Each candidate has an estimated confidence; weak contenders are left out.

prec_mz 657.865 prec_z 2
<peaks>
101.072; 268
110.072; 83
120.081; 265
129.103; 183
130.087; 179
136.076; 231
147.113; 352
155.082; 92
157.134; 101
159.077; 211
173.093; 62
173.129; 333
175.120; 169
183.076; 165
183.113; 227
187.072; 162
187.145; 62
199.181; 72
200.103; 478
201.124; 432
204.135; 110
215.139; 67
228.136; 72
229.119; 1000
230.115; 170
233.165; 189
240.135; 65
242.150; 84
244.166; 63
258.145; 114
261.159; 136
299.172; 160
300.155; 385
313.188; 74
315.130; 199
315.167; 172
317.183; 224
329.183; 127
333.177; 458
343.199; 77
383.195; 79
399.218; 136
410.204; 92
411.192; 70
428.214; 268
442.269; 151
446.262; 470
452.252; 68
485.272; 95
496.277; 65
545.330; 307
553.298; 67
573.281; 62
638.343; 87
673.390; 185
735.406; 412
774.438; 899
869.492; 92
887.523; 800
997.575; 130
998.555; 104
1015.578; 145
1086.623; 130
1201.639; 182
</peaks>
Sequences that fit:
1. LDAQLTQVLE(cam)K (0.75)
Annotation: 101.07 (Imm-Q), 129.10 (y1-H2O), 130.09 (y1-NH3), 147.11 (y1), 159.08 (DA-CO internal), 187.07 (DA internal), 187.15 (LT-CO internal), 200.10 (AQ internal), 201.12 (a2), 215.14 (LT internal), 228.14 (QV internal), 229.12 (b2), 230.12 (TQ internal), 242.15 (QL internal), 300.16 (b3), 313.19 (AQL internal), 315.13 (DAQ internal), 315.17 (y2-H2O), 329.18 (TQV internal), 333.18 (y2), 343.20 (QLT internal), 410.20 (b4-H2O), 411.19 (b4-NH3), 428.21 (b4), 442.27 (LTQV internal), 446.26 (y3), 545.33 (y4), 673.39 (y5), 774.44 (y6), 887.52 (y7), 997.58 (y8-H2O), 998.56 (y8-NH3), 1015.58 (y8), 1086.62 (y9), 1201.64 (y10)

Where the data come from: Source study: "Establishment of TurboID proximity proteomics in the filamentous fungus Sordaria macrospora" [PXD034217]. The sample derives from Sordaria macrospora. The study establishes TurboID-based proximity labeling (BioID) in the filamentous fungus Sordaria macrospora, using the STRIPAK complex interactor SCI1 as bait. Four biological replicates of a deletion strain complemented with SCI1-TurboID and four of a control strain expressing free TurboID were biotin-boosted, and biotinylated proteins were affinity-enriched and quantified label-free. Protein cleavage by trypsin. For these measurements the instrument was Q Exactive HF. The peak lists were processed by MaxQuant, which moves fragments of known charge to their 1+ m/z.